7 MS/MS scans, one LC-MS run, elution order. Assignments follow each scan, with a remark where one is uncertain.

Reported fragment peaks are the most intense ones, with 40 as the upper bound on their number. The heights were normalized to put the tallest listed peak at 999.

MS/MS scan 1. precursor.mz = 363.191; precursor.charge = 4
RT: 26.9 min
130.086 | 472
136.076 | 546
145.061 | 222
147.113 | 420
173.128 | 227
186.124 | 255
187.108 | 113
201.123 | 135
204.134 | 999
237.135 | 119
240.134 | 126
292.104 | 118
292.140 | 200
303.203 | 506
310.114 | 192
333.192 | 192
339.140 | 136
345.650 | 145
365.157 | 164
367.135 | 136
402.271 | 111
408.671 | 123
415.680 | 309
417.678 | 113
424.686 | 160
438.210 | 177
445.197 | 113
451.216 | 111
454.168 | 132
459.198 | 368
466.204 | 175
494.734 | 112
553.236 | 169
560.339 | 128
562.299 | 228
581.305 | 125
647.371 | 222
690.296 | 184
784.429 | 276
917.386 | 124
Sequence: LSGGDHVHSGTVVGK (0.99)
Residues whose order the peaks leave open: L1-S2, G3-V7, G10-T11
Explained peaks: y1+ at 147.113; y2+ at 204.134; y3+ at 303.203; y4+ at 402.271; y6+ at 560.339; y7+ at 647.371; y8+ at 784.429; b2+ at 201.123; y1-NH3+ at 130.086; y2-H2O+ at 186.124; y2-NH3+ at 187.108; b3-H2O+ at 240.134; a2+ at 173.128; internal SG at 145.061; internal HV at 237.135; internal GDH at 310.114; internal GGDH at 367.135

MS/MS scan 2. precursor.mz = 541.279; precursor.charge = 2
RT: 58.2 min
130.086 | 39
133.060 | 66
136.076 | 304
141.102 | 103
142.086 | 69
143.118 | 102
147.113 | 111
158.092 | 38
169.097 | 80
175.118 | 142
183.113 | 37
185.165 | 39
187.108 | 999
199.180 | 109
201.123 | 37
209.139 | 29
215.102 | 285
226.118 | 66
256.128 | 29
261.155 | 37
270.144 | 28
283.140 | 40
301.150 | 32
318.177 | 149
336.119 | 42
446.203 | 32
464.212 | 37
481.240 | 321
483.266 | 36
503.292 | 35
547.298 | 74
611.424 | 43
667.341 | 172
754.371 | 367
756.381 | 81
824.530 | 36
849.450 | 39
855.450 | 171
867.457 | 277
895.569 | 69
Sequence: DVLSSVYGNK (0.99)
Residues whose order the peaks leave open: D1-V2, S5-V6
Explained peaks: y1+ at 147.113; y2+ at 261.155; y3+ at 318.177; y4+ at 481.240; y6+ at 667.341; y7+ at 754.371; y8+ at 867.457; b2+ at 215.102; y1-NH3+ at 130.086; y3-NH3+ at 301.150; y4-NH3+ at 464.212; y8-H2O+ at 849.450; a2+ at 187.108; internal LS-H2O at 183.113; internal LS at 201.123; immonium Y at 136.076

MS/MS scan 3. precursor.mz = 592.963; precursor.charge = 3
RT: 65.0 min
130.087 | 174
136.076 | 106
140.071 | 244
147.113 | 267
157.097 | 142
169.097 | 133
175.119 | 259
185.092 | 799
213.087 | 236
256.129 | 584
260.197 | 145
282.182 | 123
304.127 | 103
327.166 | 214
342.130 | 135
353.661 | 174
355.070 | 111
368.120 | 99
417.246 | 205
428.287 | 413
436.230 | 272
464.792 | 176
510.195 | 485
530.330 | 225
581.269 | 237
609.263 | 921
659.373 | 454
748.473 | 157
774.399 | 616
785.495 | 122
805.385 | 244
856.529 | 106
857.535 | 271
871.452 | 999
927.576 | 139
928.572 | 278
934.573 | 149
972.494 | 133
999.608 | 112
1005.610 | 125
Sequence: AADHDVPVTPDEIIER (0.99)
Residues whose order the peaks leave open: A1-D5, I14-E15
Explained peaks: y1+ at 175.119; y3+ at 417.246; y4+ at 530.330; y5+ at 659.373; y6+ at 774.399; y7+ at 871.452; y7++ at 436.230; y8+ at 972.494; b5+ at 510.195; b6+ at 609.263; b7++ at 353.661; b8+ at 805.385; a6+ at 581.269; internal PD-CO at 185.092; internal PD at 213.087; internal PDE at 342.130; internal DHD at 368.120

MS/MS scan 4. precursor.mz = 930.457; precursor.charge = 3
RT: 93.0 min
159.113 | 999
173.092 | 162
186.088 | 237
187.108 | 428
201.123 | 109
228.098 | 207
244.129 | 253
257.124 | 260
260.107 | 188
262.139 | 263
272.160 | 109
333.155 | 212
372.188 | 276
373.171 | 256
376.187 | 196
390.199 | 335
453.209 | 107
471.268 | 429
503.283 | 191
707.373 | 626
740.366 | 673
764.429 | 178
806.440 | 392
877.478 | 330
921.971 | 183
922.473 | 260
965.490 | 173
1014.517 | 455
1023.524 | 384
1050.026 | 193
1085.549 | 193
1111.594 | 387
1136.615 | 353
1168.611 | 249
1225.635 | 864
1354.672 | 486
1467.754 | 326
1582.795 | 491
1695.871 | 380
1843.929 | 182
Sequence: SVGSTGMAAGQFLDLEGGPHAVGFIQDK (0.99)
Residues whose order the peaks leave open: S1-V2, S4-M7, A9-Q11, P19-H20, G23-F24, D27-K28
Explained peaks: y2+ at 262.139; y3+ at 390.199; y4+ at 503.283; y6+ at 707.373; y7+ at 806.440; y8+ at 877.478; y10+ at 1111.594; y11+ at 1168.611; y12+ at 1225.635; y13+ at 1354.672; y14+ at 1467.754; y15+ at 1582.795; y16+ at 1695.871; y17++ at 921.971; y20++ at 1050.026; y21++ at 1085.549; b2+ at 187.108; b3+ at 244.129; y3-H2O+ at 372.188; y3-NH3+ at 373.171; a2+ at 159.113; internal GQ at 186.088; internal AGQ at 257.124; internal GMA at 260.107; internal GQF at 333.155; internal FLD at 376.187; y17++ 13C at 922.473
Apparently also in the isolation window: TAVATDTILNQQGQNVIC(+57.02)VYVAVGQK (3+, m/z 930.82): b2+ at 173.092; b3+ at 272.160; y7+ at 764.429; y9+ at 1023.524; y10+ at 1136.615

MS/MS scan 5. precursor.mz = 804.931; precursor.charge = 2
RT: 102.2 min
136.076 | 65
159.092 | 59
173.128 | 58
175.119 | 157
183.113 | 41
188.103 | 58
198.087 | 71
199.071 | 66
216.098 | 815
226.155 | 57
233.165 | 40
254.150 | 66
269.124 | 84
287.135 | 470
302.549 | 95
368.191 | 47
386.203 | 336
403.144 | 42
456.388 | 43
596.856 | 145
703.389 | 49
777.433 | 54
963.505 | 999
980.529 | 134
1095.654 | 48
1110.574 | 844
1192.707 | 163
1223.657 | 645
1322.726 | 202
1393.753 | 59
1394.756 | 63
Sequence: NTAVIFPYGWTALR (0.99)
Residues whose order the peaks leave open: N1-T2, F6-Y8, G9-L13
Explained peaks: y1+ at 175.119; y6+ at 703.389; y9+ at 1110.574; y10+ at 1223.657; y11+ at 1322.726; y12+ at 1393.753; b2+ at 216.098; b3+ at 287.135; b4+ at 386.203; b2-H2O+ at 198.087; b2-NH3+ at 199.071; b3-H2O+ at 269.124; b4-H2O+ at 368.191; a2+ at 188.103; immonium Y at 136.076; immonium W at 159.092; y12+ 13C at 1394.756

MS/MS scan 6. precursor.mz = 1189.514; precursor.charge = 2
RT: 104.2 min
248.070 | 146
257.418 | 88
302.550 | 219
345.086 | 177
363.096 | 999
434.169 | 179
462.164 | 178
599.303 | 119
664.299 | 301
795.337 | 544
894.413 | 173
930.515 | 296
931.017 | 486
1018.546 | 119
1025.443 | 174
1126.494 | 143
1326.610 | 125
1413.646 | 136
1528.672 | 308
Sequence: C(+57.02)SDVSSTIDSSLTMVMGDDMVK (0.99)
Residues whose order the peaks leave open: C1-S2, S5-I8, S11-L12, G17-K22
Explained peaks: y6+ at 664.299; y7+ at 795.337; y8+ at 894.413; y9+ at 1025.443; y10+ at 1126.494; y12+ at 1326.610; y13+ at 1413.646; y14+ at 1528.672; b2+ at 248.070; b3+ at 363.096; b4+ at 462.164; b3-H2O+ at 345.086; a4+ at 434.169

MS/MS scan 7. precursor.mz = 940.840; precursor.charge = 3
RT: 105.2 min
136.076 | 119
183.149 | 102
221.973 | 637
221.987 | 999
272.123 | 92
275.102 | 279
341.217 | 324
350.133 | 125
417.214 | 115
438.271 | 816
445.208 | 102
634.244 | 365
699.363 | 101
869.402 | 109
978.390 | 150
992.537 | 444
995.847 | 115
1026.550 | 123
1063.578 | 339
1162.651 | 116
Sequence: EYGLIDGVIDDGKLGLVAPIADASPPPK (0.60)
Explained peaks: y3+ at 341.217; y4+ at 438.271; y10+ at 992.537; y11+ at 1063.578; y12+ at 1162.651; b3+ at 350.133; b2-H2O+ at 275.102; b4-H2O+ at 445.208; internal DGV at 272.123; immonium Y at 136.076

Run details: The specimen is from Cajanus cajan. Leaf proteomes of pod borer susceptible Cajanus cajan and resistant wild relative Cajanus platycarpus are compared after Helicoverpa armigera herbivory. The design likely includes control and herbivore-fed leaves at time points such as 96 h. Conditions of this sample: material: leaf. Proteins were proteolysed with trypsin. Mass spectrometer: Q Exactive HF.